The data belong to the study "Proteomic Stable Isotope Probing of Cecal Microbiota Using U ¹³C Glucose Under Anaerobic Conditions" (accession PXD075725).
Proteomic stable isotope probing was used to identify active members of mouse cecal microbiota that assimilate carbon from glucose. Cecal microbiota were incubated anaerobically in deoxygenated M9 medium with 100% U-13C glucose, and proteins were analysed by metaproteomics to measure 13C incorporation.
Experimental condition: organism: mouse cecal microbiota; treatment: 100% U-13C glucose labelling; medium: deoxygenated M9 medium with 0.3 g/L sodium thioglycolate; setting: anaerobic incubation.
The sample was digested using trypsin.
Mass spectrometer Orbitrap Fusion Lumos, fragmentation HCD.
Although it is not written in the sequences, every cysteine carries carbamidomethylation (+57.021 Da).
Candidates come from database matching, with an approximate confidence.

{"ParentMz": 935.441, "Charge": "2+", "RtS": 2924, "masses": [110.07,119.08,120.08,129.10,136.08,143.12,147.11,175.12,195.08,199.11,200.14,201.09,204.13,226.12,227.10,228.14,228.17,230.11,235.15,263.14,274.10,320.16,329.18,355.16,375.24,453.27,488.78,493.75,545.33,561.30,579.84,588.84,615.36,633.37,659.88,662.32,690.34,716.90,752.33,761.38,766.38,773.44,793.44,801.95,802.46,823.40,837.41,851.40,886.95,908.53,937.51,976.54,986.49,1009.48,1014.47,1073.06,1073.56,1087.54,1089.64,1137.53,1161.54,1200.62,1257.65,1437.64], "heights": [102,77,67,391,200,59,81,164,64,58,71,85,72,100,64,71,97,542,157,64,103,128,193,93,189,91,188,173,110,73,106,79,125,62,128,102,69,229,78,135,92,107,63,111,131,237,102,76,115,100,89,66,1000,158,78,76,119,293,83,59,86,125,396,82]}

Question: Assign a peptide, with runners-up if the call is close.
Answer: YVGIGNEQWGPEYTTR (confidence 99%)

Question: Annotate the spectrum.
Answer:
* 175.12 = y1
* 766.38 = y6
* 823.40 = y7
* 1009.48 = y8
* 1137.53 = y9
* 1437.64 = y12
* 263.14 = b2
* 320.16 = b3
* 235.15 = a2
* 136.08 = immonium Y

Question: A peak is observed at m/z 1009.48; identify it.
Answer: What appears at m/z 1009.48 is y8, namely the last 8 residues (WGPEYTTR), charge 1+.